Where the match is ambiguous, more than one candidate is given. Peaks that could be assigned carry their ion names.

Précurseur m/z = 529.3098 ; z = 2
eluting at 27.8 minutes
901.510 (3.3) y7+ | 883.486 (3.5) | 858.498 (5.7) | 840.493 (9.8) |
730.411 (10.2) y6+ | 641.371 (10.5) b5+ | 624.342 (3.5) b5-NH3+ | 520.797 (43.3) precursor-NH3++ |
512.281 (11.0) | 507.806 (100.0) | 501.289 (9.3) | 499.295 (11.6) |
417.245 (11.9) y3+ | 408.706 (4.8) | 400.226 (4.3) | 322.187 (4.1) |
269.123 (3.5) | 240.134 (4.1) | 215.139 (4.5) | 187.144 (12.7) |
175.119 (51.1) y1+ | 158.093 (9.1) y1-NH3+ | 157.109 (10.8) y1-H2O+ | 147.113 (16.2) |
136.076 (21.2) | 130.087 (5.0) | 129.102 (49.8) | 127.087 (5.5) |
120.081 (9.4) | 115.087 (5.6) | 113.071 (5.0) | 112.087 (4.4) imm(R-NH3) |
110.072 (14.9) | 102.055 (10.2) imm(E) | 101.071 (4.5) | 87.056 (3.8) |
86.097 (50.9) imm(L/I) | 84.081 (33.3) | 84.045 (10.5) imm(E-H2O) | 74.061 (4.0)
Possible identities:
  RK(carb)ALELER: moderate
  (carb)-RKALELER: very low
These differ only in where the modification sits.
Protein: FERM domain-containing protein (DPMN_055454, A0A9D4CQT9)
Residues: 387-394
Organism: Dreissena polymorpha
Observed mass: 1056.605 Da

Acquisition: Origin (species): Dreissena polymorpha. Proteins were subjected to digestion with trypsin. Measured on Q Exactive.